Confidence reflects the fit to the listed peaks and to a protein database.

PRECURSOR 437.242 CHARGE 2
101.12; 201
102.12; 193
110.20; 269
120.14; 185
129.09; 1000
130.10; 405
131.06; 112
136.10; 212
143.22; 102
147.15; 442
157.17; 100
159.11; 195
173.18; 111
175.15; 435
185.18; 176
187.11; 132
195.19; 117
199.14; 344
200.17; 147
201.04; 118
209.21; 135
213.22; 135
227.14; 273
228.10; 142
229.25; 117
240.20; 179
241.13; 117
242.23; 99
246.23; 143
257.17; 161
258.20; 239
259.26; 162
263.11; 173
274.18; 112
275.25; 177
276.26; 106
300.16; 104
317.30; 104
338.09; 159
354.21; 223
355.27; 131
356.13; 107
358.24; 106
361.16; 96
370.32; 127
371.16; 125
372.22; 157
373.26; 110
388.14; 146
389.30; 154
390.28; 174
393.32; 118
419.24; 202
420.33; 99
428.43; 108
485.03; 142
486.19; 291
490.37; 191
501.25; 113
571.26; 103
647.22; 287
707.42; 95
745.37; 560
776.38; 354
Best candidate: KGANINEK (low); alternatively KQNDLQK (low)
More than one sequence is compatible with the scan.
Observed mass: 872.469 Da
Annotation (first sequence): 101.12 [a1], 129.09 [y1-18], 147.15 [y1], 240.20 [b3-17], 257.17 [b3], 258.20 [y2-18], 354.21 [b4-17], 372.22 [y3-18], 390.28 [y3], 428.43 [p-18^2], 745.37 [y7]

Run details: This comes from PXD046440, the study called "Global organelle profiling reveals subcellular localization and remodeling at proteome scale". Species listed for the study: Homo sapiens and Human coronavirus OC43. Native immunoprecipitation of endogenously tagged proteins from HEK293 cells, on-bead tryptic digestion; reverse-phase nanoLC (EasyNano 1200) coupled to Orbitrap Fusion Lumos. Sample conditions: strain: HEK293; material: cells. Protease: trypsin. The peptide ions were fragmented by HCD; the mass spectrometer was Orbitrap Fusion Lumos. Fragment tolerance: 0.5 m/z.